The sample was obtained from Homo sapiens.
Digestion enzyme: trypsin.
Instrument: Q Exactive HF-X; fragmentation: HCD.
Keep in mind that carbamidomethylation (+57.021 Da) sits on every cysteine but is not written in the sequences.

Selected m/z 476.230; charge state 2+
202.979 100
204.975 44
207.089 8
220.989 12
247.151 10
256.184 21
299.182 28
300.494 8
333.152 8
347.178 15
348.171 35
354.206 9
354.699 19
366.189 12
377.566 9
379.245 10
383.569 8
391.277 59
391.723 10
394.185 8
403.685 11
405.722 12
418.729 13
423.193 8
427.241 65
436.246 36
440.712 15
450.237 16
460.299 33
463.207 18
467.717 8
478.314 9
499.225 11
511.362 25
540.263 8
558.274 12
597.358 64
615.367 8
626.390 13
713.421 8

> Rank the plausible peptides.
1) AGQHS(+79.97)PLR(+6.02) (high, 99%)

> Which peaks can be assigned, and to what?
- y3+, 391.277
- y4+, 558.274
- y5++, 348.171
- y7++, 440.712
- b4+, 394.185
- y4-H3PO4+, 460.299
- y4-H2O+, 540.263
- y5-H3PO4+, 597.358
- y5-H3PO4++, 299.182
- y6-NH3++, 403.685
- y7-H3PO4++, 391.723
- b5-H3PO4+, 463.207
- a4+, 366.189
- precursor-H3PO4++, 427.241
- precursor-NH3++, 467.717

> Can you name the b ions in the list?
b4.

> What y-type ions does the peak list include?
y3, y4, y5 and y7.

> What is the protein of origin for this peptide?
Sentrin-specific protease 3 (SENP3, Q9H4L4), residues 303 to 310.